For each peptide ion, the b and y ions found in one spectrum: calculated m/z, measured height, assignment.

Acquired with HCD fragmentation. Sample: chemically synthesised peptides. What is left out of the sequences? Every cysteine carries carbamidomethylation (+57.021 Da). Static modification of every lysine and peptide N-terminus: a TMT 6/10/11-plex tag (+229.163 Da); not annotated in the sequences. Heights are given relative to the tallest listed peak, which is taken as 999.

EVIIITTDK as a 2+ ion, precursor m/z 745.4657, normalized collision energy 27
359.213[480] (b_1)
376.276[999] (y_1)
458.281[589] (b_2)
491.303[110] (y_2)
571.365[699] (b_3)
592.350[230] (y_3)
684.449[669] (b_4)
693.398[649] (y_4)
797.533[430] (b_5)
806.482[509] (y_5)
898.581[120] (b_6)
919.566[430] (y_6)
999.629[30] (b_7)
1032.650[280] (y_7)
1114.656[320] (b_8)
1131.719[170] (y_8)

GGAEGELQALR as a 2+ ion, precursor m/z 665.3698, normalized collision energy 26
175.119[539] (y_1)
544.293[450] (b_4)
600.383[480] (y_5)
730.357[999] (b_6)
786.447[420] (y_7)
843.441[140] (b_7)
915.489[120] (y_8)
971.500[290] (b_8)
1042.537[190] (b_9)
1043.548[130] (y_10)
1155.621[599] (b_10)

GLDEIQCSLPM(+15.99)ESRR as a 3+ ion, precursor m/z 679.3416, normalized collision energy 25
175.119[260] (y_1)
209.630[370] (y_3 2+)
287.192[30] (b_1)
396.195[130] (y_6 2+)
418.252[50] (y_3)
452.737[70] (y_7 2+)
515.303[480] (b_3)
644.345[999] (b_4)
696.840[260] (y_11 2+)
757.429[330] (b_5)
761.361[380] (y_12 2+)
791.383[180] (y_6)
885.488[270] (b_6)
931.453[200] (b_14 2+)
1132.551[130] (b_8)
1245.635[150] (b_9)

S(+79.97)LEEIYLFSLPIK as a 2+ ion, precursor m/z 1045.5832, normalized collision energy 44
376.276[999] (y_1)
397.169[110] (b_1)
489.360[110] (y_2)
586.413[819] (y_3)
639.295[60] (b_3)
699.497[70] (y_4)
768.338[130] (b_4)
786.529[100] (y_5)
881.422[100] (b_5)

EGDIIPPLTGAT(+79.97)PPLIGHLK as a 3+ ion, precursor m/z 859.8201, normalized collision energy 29
342.224[20] (y_4 2+)
376.276[80] (y_1)
398.766[20] (y_5 2+)
489.360[50] (y_2)
503.834[30] (y_7 2+)
531.261[60] (b_3)
552.361[999] (y_8 2+)
626.419[30] (y_3)
644.345[50] (b_4)
678.386[10] (y_10 2+)
683.440[160] (y_4)
706.897[30] (y_11 2+)
757.429[470] (b_5)
796.524[40] (y_5)
854.482[50] (b_6)
911.016[120] (y_15 2+)
1006.661[60] (y_7)
1045.050[10] (b_18 2+)
1064.619[30] (b_8)
1103.714[90] (y_8)
1165.667[30] (b_9)
1293.725[30] (b_11)

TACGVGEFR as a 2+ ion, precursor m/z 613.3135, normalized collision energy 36
175.119[599] (y_1)
322.187[859] (y_2)
331.218[270] (b_1)
402.255[170] (b_2)
508.251[50] (y_4)
562.286[120] (b_3)
619.307[350] (b_4)
664.341[150] (y_6)
718.376[390] (b_5)
775.397[400] (b_6)
824.372[260] (y_7)
895.409[420] (y_8)
904.440[999] (b_7)
1051.508[250] (b_8)